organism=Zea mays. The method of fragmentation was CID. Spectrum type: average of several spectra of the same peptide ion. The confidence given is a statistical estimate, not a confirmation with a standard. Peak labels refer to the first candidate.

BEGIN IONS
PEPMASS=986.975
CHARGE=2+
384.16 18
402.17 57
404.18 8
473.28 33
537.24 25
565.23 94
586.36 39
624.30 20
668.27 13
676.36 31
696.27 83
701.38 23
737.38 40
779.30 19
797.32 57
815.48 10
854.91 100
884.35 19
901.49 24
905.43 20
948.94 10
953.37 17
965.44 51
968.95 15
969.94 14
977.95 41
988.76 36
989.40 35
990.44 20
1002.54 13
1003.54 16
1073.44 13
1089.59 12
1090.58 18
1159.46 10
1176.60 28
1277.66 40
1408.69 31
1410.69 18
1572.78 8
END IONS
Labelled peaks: y4 473.28, y5 586.36, y6 701.38, y8 901.49, y9 1002.54, y10 1089.59, y11 1176.60, y12 1277.66, y13 1408.69, y15(2+) 854.91, y16(2+) 905.43, b3 402.17, b4 565.23, b5 696.27, b6 797.32, b7 884.35, b10 1159.46, b3-18 384.16, b6-18 779.30, b8-18 953.37, a4 537.24, a5 668.27, precursor-18(2+) 977.95, y9 M+1 1003.54
Ranked matches: {"YTHYMTSSTSIDLNLAR": "99%"}
Modifications: none
Monoisotopic mass: 1971.9360 Da
Backbone bonds with an ion: 13 of 16
Species: Zea mays
Residues whose order the peaks leave open: N14-R17